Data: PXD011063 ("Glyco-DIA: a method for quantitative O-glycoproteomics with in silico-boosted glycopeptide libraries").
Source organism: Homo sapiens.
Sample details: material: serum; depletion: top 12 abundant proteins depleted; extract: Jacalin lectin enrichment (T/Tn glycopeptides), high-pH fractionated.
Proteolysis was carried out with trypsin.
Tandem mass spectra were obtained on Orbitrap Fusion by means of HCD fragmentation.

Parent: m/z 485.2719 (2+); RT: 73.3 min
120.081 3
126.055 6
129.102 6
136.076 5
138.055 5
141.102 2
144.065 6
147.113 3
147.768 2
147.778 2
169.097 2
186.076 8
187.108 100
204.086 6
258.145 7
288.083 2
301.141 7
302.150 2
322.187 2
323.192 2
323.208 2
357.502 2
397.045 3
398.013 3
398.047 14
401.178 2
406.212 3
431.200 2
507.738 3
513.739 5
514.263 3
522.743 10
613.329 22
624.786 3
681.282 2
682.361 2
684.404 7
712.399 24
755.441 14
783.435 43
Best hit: REDLVVAPA
Probability correct: 99%
Not ruled out: none
Monoisotopic mass: 968.5291 Da; Precursor error: +0.2 ppm; Share of listed intensity explained: 65%; Cleavages seen: 5 of 8; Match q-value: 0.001; Source protein: Inosine-5'-monophosphate dehydrogenase 2 (IMPDH2, P12268); Location: 182-190; Species: Homo sapiens; Neutral mass: 968.529 Da; Cleavage: one end was not made by the enzyme
Annotated peaks: y2 187.108 | y3 258.145 | b3 401.178 | b4 514.263 | b5 613.329 | b6 712.399 | b7 783.435 | y2-H2O 169.097 | a6 684.404 | a7 755.441